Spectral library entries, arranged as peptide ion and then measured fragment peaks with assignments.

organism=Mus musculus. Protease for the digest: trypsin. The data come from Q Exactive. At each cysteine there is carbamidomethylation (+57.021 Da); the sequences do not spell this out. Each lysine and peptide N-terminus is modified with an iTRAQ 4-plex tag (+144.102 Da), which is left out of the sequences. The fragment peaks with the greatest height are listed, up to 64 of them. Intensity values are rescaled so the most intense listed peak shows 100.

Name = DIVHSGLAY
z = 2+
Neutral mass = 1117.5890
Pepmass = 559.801
M/Z;I(rel) [%];Annotation
110.071;23;immonium H
133.086;9;
136.076;13;immonium Y
143.118;3;
145.108;12;whole tag
155.070;4;
158.092;2;
165.055;5;
175.119;8;
182.081;17;y(1)
202.130;3;
225.098;3;internal HS
246.157;3;
253.118;10;y(2)
258.145;7;internal SGL
259.152;9;
260.136;11;b(1)
282.119;4;internal HSG
291.180;9;
291.215;14;
305.177;46;b(4)^2+
314.183;2;
315.214;5;
325.690;4;
333.688;3;
334.695;10;
339.688;28;b(5)-H2O^2+
345.226;7;a(2)
348.235;3;
348.693;32;b(5)^2+
354.201;7;
362.199;7;
367.698;4;
368.199;95;b(6)-H2O^2+
372.238;5;
373.220;24;b(2)
376.704;5;
377.204;100;b(6)^2+
387.211;6;
395.203;3;internal HSGL
404.299;5;
410.743;13;
419.748;42;
424.740;3;b(7)-H2O^2+
429.258;2;
433.746;19;b(7)^2+
442.261;5;
444.294;9;a(3)
446.262;4;
447.271;3;
456.231;7;
460.271;5;
469.265;4;b(8)^2+
472.289;49;b(3)
474.242;9;
541.326;2;
542.302;2;
543.301;3;
581.353;6;a(4)
609.347;9;b(4)
735.391;6;b(6)-H2O
753.401;9;b(6)
826.441;2;
973.512;9;
END
Confidence in the match: secure

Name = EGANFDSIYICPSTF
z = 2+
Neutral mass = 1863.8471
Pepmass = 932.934
M/Z;I(rel) [%];Annotation
120.081;15;immonium F
120.305;8;
126.968;8;
131.292;8;
133.043;24;immonium C(cam)
136.076;46;immonium Y
143.979;8;
145.109;13;whole tag
151.488;8;
164.921;8;
166.086;22;y(1)
167.081;23;internal PS-H2O
175.119;48;
185.092;16;internal PS
187.107;9;
189.088;13;internal ST
195.792;8;
249.123;41;y(2)-H2O
249.159;20;
250.529;11;
258.090;16;internal CP
260.103;14;
267.134;40;y(2)
268.129;32;
274.122;10;internal IC
274.152;15;b(1)
291.215;33;
307.169;13;
345.122;19;internal CPS
362.251;12;
392.258;11;
400.456;10;
402.209;33;b(3)
403.124;67;
434.213;11;
451.219;18;y(4)
453.047;10;
460.216;17;
472.114;10;
493.178;11;
516.253;50;b(4)
517.250;12;
530.330;33;
532.169;32;
629.176;13;
635.328;22;a(5)
663.322;31;b(5)
672.369;16;
771.171;12;
778.348;100;b(6)
835.367;12;
847.369;59;b(7)-H2O
860.384;11;
865.382;96;b(7)
887.260;10;
916.241;13;
923.432;19;
950.467;20;a(8)
960.452;40;b(8)-H2O
978.466;44;b(8)
1078.463;10;
1113.531;20;a(9)
1141.530;32;b(9)
1284.394;11;
END
Confidence in the match: secure

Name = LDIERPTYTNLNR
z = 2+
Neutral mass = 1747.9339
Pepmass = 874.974
M/Z;I(rel) [%];Annotation
110.071;7;
112.087;12;immonium R-NH3
136.076;16;immonium Y
138.055;10;
145.109;41;whole tag
157.108;6;y(1)-H2O
158.093;16;y(1)-NH3
175.119;84;y(1)
199.108;7;internal PT
230.197;10;a(1)
251.114;5;
255.108;7;
258.193;17;b(1)
269.124;6;
272.135;21;y(2)-NH3
289.161;8;y(2)
291.214;22;
373.220;100;b(2)
399.234;8;internal IER
402.245;9;y(3)
404.298;6;
458.309;11;a(3)
486.304;29;b(3)
489.753;5;y(8)^2+
499.264;6;y(4)-NH3
552.811;7;
559.291;7;y(9)-NH3^2+
567.803;28;y(9)^2+
577.262;6;internal PTYTN
615.346;27;b(4)
617.334;15;y(5)
632.323;6;y(10)^2+
632.375;6;
674.353;27;b(10)^2+
680.357;6;y(11)-NH3^2+
688.867;60;y(11)^2+
729.431;8;
754.423;29;b(5)-NH3
771.448;15;b(5)
780.399;6;y(6)
844.961;7;
852.960;21;
866.462;17;precursor-NH3^2+
934.468;14;
952.523;6;b(7)-NH3
960.489;12;y(8)-H2O
961.479;15;y(8)-NH3
975.492;7;
978.500;84;y(8)
1100.555;7;
1104.611;7;
1117.574;18;y(9)-NH3
1202.610;6;
1203.601;10;
1205.668;7;
1228.614;6;
1246.611;15;y(10)-NH3
1316.690;6;
1347.700;13;b(10)
1359.692;9;y(11)-NH3
1432.794;7;
1474.721;13;y(12)-NH3
1574.829;8;b(12)
1587.813;16;
END
Confidence in the match: secure